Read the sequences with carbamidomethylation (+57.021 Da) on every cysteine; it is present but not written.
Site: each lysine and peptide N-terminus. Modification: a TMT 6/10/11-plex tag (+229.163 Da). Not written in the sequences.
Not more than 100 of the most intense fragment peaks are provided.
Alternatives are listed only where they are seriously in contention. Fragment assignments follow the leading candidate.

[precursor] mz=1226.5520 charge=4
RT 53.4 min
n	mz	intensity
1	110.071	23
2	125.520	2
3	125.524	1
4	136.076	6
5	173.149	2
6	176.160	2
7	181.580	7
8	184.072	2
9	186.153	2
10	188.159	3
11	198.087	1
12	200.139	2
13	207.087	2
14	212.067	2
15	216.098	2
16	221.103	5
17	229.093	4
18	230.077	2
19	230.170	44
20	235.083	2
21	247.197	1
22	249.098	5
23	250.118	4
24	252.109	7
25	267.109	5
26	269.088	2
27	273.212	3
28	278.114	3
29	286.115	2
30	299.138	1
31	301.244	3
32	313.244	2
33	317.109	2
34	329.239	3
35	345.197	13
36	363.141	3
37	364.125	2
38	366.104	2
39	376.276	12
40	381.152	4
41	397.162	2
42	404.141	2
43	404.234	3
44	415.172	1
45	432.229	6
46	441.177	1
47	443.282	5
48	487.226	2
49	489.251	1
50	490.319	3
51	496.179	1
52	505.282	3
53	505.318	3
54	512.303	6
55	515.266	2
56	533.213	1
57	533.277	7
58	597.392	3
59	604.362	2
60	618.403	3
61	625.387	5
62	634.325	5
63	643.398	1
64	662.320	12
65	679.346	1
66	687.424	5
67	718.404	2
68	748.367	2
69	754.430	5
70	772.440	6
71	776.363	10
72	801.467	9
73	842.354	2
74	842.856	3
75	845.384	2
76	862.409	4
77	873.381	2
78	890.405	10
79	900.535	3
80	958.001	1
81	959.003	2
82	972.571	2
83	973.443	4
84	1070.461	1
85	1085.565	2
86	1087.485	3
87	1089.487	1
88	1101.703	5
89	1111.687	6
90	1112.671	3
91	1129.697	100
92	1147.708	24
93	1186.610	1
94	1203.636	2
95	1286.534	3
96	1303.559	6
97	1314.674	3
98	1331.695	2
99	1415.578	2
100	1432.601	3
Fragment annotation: 230.170 cleaved tag, 110.071 imm. H, 345.197 b1, 662.320 b4, 376.276 y1, 890.405 b6, 776.363 b5, 533.277 b3, 432.229 b2, 1303.559 b10-CH4SO, 136.076 imm. Y, 634.325 a4, 862.409 a6, 973.443 b7-CH4SO, 381.152 int EHN, 404.234 a2, 505.282 a3, 1087.485 b8-CH4SO, 363.141 int EHN-H2O, 1432.601 b11-CH4SO, 490.319 y2, 1314.674 y9-NH3, 748.367 a5, 404.141 int SSND, 317.109 int SND, 604.362 y3, 1203.636 y8, 286.115 int NNG, 515.266 b3-H2O, 718.404 y4, 1331.695 y9, 873.381 b6-NH3, 1085.565 y7-NH3, 441.177 int NYY, 958.001 y14^2, 1186.610 y8-NH3, 415.172 int HNY, 496.179 int DEHN
Candidate sequences:
#1 DSTENNM[+15.9949]NTDEHNYYNNGNISSNDLENNIQTNNRNNNK (90%)
Molecular formula: C190[13C]8H306N62[15N]2O80S
Mass error: +0.3 ppm
Cleavages seen: 13 of 37
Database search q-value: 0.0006
Taxon: Plasmodium falciparum
Residues the ladder does not order: M7-D24, L25-I29, T31-R34

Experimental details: The sample material stems from Plasmodium falciparum 3D7. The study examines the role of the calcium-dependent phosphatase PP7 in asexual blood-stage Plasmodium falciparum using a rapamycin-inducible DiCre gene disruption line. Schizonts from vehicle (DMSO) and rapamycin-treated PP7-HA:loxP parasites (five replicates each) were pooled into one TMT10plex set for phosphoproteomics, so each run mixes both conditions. Sample conditions: strain: 3D7 DiCre PP7-HA:loxP; material: schizonts (saponin-lysed parasite pellet); medium: RPMI 1640 with Albumax II in human erythrocytes; extract: SMOAC phosphopeptide enrichment, basic reversed-phase fractionation; tmt channels: vehicle (DMSO) vs rapamycin-induced PP7 disruption, 5 each; fraction: fraction 4. The peptides come from proteins digested with trypsin. Peptides were fragmented with HCD and the spectra were recorded on Orbitrap Eclipse.